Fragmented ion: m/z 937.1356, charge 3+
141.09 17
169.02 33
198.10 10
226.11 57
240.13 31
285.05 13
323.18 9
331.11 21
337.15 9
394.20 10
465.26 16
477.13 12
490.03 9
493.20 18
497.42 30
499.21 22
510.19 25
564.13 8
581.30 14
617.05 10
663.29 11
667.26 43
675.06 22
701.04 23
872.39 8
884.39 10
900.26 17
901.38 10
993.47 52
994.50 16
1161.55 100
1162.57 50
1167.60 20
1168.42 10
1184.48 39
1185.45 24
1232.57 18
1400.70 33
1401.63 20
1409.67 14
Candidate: IGNPQPYNDGQPQPAAPAPASAPAPAPSK
Confidence: high
Not ruled out: n/a
Modifications: none | Elemental formula: C124H189N35O40 | Precursor mass error: +0.7 ppm | Share of listed intensity explained: 65% | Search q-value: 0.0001
Peak labels: 1161.55 is y13, 993.47 is y11, 1162.57 is y13+i, 667.26 is y7, 1184.48 is b11, 1400.70 is y16, 497.42 is y11^2, 510.19 is b5, 1185.45 is b11+i, 701.04 is y16^2, 499.21 is y5, 331.11 is y3, 1401.63 is y16+i, 1232.57 is y14, 493.20 is b5-NH3, 994.50 is y11+i, 581.30 is y13^2, 1409.67 is b13, 285.05 is b3, 884.39 is b8, 617.05 is y14^2

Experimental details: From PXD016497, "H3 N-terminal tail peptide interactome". The sample analysed here came from Xenopus laevis. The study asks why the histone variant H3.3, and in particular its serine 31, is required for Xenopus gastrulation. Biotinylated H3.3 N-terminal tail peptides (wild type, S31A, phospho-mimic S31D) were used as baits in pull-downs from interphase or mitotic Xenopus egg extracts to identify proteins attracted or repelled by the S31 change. The sample: material: egg extract; extract: biotinylated H3.3 N-terminal tail peptide pull-down, streptavidin beads. Proteins were digested with trypsin. Spectra were recorded on Orbitrap Fusion using HCD fragmentation. Low-resolution MS/MS; allow 0.5 m/z on fragment masses.